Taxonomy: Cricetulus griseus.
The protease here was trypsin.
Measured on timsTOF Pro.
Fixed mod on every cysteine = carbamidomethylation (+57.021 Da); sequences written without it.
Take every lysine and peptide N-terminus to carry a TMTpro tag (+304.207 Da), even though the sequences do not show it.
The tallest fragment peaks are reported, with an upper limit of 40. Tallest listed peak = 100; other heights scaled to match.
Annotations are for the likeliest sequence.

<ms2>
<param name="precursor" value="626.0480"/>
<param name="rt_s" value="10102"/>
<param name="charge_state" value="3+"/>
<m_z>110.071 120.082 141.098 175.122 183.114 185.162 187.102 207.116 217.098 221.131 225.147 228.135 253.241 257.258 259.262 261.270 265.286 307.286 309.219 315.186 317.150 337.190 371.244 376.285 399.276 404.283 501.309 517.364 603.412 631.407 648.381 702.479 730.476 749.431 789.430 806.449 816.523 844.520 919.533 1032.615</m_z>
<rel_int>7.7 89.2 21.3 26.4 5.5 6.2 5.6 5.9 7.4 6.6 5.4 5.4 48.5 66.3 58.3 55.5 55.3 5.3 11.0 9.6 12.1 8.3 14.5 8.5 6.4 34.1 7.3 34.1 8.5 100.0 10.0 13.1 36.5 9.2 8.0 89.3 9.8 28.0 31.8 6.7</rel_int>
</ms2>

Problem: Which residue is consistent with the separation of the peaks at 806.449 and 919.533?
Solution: The difference is 113.084, which corresponds to leucine or isoleucine (L/I), residue mass 113.084.

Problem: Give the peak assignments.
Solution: {"immonium F": 120.082, "int(LN)": 228.135, "a_1": 376.285, "b_1": 404.283, "y_4": 501.309, "b_2": 517.364, "a_3": 603.412, "b_3": 631.407, "y_5": 648.381, "a_4": 702.479, "b_4": 730.476, "y_6": 749.431, "y_7-NH3": 789.430, "y_7": 806.449, "a_5": 816.523, "b_5": 844.520, "y_8": 919.533, "y_9": 1032.615}

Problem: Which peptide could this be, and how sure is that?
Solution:
  VLNVNLLGTFNVIR | 99%

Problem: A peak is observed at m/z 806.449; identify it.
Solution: m/z 806.449: y_7, the last 7 residues (GTFNVIR), charge 1+.

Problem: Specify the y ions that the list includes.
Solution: y4, y5, y6, y7, y8 and y9.

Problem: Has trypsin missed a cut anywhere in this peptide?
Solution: Missed cleavages: none.

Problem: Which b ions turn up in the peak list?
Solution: b1, b2, b3, b4 and b5.